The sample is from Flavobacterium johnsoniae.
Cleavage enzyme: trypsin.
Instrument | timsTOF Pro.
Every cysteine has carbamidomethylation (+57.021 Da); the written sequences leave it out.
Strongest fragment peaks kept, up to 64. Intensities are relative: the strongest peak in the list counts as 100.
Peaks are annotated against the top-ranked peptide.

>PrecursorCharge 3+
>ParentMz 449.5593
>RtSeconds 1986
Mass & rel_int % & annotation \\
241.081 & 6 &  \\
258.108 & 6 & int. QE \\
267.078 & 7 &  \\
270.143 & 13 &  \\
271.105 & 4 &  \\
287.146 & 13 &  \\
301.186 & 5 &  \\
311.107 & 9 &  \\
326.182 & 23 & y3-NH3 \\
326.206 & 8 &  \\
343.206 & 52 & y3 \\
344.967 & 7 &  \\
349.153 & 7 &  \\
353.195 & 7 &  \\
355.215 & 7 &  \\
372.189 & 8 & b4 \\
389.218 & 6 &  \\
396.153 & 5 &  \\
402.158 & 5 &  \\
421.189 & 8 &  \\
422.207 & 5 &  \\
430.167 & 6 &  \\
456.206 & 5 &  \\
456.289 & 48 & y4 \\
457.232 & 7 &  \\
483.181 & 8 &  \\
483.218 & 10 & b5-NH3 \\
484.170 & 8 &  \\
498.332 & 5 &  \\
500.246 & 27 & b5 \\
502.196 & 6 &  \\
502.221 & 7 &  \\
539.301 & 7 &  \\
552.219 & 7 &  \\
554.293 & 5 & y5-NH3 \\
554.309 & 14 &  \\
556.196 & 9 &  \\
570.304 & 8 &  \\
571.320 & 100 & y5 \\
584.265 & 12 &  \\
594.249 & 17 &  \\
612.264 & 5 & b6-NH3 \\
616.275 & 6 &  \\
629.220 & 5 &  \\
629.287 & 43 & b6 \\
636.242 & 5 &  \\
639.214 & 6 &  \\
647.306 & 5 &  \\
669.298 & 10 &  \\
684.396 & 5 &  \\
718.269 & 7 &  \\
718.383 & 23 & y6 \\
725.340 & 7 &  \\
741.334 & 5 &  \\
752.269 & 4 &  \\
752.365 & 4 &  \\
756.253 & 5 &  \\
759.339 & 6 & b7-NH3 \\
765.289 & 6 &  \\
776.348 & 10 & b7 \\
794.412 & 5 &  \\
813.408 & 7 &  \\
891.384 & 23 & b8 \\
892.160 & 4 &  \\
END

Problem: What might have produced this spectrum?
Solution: KAGDQEFDLPAR (confidence 99%)